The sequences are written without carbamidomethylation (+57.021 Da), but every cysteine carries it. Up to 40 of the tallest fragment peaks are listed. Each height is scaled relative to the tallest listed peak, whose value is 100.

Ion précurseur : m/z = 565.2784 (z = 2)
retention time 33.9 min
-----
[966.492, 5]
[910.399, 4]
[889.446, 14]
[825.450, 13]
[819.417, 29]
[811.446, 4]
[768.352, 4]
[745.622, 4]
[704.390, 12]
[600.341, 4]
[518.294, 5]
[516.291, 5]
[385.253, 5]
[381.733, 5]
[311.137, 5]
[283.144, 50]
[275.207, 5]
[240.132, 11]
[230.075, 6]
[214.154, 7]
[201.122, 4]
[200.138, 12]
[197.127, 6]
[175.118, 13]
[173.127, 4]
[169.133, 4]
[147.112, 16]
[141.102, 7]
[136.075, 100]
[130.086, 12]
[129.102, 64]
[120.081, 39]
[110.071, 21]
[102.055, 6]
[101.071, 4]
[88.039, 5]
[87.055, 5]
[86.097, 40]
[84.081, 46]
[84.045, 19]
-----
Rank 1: YFDSVDQKK (firm)
Mods: none
Molecular formula: C51H76N12O17
Mass error: -2.6 ppm
Intensity explained: 68%
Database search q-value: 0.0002
Precursor neutral mass: 1128.542 Da
Residues the ladder does not order: S4-V5, D6-Q7
Peak assignments: 147.112 is y_1, 275.207 is y_2, 518.294 is y_4, 704.390 is y_6, 819.417 is y_7, 966.492 is y_8, 311.137 is b_2, 129.102 is y_1-H2O, 130.086 is y_1-NH3, 385.253 is y_3-H2O, 600.341 is y_5-NH3, 283.144 is a_2, 84.045 is Q-NH3 immonium, 84.081 is K-NH3 immonium, 88.039 is D immonium, 101.071 is Q immonium, 120.081 is F immonium, 136.075 is Y immonium

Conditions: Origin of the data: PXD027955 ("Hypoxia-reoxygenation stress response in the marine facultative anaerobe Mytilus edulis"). The biological source of the sample is Mytilus edulis. Sample details: material: digestive gland mitochondria; extract: phosphoprotein enrichment; treatment: hypoxia-reoxygenation (10 min anoxia, 15 min reoxygenation). Proteins were digested with trypsin. MS used: Q Exactive.